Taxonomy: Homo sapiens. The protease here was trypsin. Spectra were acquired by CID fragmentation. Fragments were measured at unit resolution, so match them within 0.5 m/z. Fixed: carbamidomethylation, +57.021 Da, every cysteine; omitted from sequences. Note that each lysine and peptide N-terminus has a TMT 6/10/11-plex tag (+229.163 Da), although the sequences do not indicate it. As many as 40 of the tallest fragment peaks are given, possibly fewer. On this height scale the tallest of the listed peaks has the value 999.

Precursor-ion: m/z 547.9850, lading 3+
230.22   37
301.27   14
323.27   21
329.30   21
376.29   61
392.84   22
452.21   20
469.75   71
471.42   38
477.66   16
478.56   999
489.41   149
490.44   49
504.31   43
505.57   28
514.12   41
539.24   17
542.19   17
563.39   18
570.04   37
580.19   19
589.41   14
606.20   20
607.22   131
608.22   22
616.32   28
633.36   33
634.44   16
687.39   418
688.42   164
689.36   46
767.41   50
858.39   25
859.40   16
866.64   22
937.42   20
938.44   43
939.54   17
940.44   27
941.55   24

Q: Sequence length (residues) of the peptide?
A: A total of 11 residues.

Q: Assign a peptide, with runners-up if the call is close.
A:
1. MLAAAPPQEQK (firm)

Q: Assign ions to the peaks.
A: 376.29 -> y1; 392.84 -> b6 2+; 478.56 -> y6 2+; 504.31 -> y2; 570.04 -> b9 2+; 633.36 -> y3; 634.44 -> y3 isotope; 687.39 -> b5; 688.42 -> b5 isotope; 858.39 -> y5; 859.40 -> y5 isotope; 938.44 -> y6-NH3; 939.54 -> y6-NH3 isotope

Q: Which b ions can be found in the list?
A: b5, b6 and b9.